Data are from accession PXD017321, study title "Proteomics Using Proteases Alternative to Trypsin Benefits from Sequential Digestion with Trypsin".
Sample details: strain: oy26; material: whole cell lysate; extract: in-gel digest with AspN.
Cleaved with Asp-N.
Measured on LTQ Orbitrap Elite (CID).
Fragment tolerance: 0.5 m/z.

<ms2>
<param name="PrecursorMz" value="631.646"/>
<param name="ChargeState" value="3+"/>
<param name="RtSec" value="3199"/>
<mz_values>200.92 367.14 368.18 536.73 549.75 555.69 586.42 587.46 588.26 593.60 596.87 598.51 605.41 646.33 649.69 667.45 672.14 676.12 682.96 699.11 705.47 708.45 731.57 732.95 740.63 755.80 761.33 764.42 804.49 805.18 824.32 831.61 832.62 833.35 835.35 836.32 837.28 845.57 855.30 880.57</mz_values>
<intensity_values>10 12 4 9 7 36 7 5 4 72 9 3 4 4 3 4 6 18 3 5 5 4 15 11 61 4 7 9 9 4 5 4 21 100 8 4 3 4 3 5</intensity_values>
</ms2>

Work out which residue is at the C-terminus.
K (lysine).

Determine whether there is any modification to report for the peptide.
No reportable modification.

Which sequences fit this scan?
{"DIGKEETREPEIEYGK": "99%"}

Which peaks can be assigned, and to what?
* 200.92 = a2
* 367.14 = y3
* 368.18 = y3 13C
* 536.73 = y13+++
* 555.69 = y14+++
* 593.60 = y15+++
* 672.14 = b6
* 676.12 = y11++
* 731.57 = y12-H2O++
* 740.63 = y12++
* 804.49 = y13++
* 833.35 = y14++
* 835.35 = y7
* 836.32 = y7 13C
* 845.57 = b14++

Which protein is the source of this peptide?
L-2-aminoadipate reductase (lys1, P40976), residues 965 to 980.

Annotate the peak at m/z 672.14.
At m/z 672.14 the ion is b6, which denotes the first 6 residues (DIGKEE), charge 1+.

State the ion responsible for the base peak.
The identity of the m/z 833.35 peak is y14++: the last 14 residues (GKEETREPEIEYGK), charge 2+.

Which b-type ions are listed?
b6 and b14.